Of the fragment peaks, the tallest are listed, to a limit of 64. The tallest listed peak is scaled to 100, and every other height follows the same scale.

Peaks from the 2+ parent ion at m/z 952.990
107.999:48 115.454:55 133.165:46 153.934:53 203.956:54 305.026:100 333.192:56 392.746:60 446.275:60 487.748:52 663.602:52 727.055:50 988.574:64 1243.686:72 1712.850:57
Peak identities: 333.192 y3+, 446.275 y4+, 988.574 y10+, 1712.850 b19-H2O+
Candidates, best first:
  DGPSAGITM[+15.9949]ATALVSALTGR (prob. 60%)
Observed mass: 1903.965 Da

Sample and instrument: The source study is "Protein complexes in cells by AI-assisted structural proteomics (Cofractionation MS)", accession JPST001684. The sample was sourced from Bacillus subtilis subsp. subtilis str. 168. Recorded for this sample: strain: 168. Proteolysis was carried out with trypsin. Mass spectrometer used: Q Exactive.